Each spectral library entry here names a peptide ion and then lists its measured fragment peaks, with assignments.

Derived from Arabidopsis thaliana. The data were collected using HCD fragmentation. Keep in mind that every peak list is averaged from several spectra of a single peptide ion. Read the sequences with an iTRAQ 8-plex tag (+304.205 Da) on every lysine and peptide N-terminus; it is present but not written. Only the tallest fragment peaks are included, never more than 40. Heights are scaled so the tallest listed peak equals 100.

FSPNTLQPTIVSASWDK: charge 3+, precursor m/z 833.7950
BEGIN PEAKS
101.070	21.4 <imm Q>
141.094	23.0
147.109	18.0
159.091	18.7 <imm W>
171.036	17.0
171.113	26.8 <PT-CO internal>
175.119	23.0
181.097	55.9 <PT-H2O internal>
187.144	19.3
199.107	38.0 <PT internal>
201.184	59.6
203.183	37.0
205.190	23.1
212.103	14.7 <PN internal>
219.194	32.2
221.193	25.5
223.201	17.5
294.180	22.5 <PTI-H2O internal>
295.140	15.7
305.207	20.1 <tag ion>
309.155	11.9
312.193	14.7 <PTI internal>
417.223	20.6
424.282	14.3 <a1+>
426.229	31.6 <PNTL internal>
451.313	70.7 <y1+>
452.280	77.0 <b1+>
521.298	42.9 <b2-H2O+>
539.309	100.0 <b2+>
566.343	25.7 <y2+>
606.299	18.7
750.404	43.6 <b4+>
752.419	15.7 <y3+>
803.445	49.3
823.459	15.6 <a5+>
839.450	13.5 <y4+>
851.453	60.2 <b5+>
936.543	15.1 <a6+>
964.539	34.5 <b6+>
1092.595	36.4 <b7+>
END PEAKS
Confidence: 99%

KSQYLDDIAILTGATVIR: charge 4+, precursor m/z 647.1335
BEGIN PEAKS
136.075	28.9 <imm Y>
145.101	7.4
159.076	9.3 <TG internal>
175.119	32.3 <y1+>
201.123	10.0 <TV internal>
201.184	33.2
203.183	13.0
205.190	7.0
212.103	13.4 <TGA-H2O internal>
219.194	21.4
221.194	7.1
230.113	15.5 <TGA internal>
271.176	16.7 <y2-NH3+>
305.210	5.9 <tag ion>
311.171	8.2
313.150	13.5
369.257	21.8 <b1++>
462.804	12.1
476.802	36.3 <b3++>
488.318	10.6 <y4+>
544.336	18.5
558.333	24.5 <b4++>
559.358	9.2 <y5+>
614.875	8.9 <b5++>
616.378	38.4 <y6+>
672.390	20.6 <b6++>
717.426	40.8 <y7+>
729.400	10.0
729.902	100.0 <b7++>
830.509	15.8 <y8+>
END PEAKS
Confidence: 99%

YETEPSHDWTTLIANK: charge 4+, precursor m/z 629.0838
BEGIN PEAKS
102.055	11.6 <imm E>
109.536	9.3
110.071	65.0 <imm H>
130.065	22.2
136.076	22.0 <imm Y>
139.087	10.1
141.093	21.9
143.100	14.0
159.091	17.7 <imm W>
175.119	6.9
201.184	57.7
203.183	33.9
205.190	16.1
219.195	40.5
221.193	20.7
223.201	8.6
253.093	18.5 <HD internal>
305.210	17.1 <tag ion>
330.150	10.9
437.177	28.0 <PSHD internal>
451.314	55.9 <y1+>
468.274	40.0 <b1+>
565.359	26.0 <y2+>
565.777	9.1 <b7-H2O++>
597.315	23.8 <b2+>
623.299	7.5
632.292	100.0 <b8++>
632.906	10.2
636.394	23.7 <y3+>
698.359	11.3 <b3+>
702.322	14.6
711.336	10.8
725.331	9.8 <b9++>
766.848	9.4 <b10-H2O++>
799.423	8.5
808.364	10.7
827.409	43.1 <b4+>
828.399	7.5 <b4+ iso1>
993.482	9.8 <b6-H2O+>
1011.501	11.8 <b6+>
END PEAKS
Confidence: 99%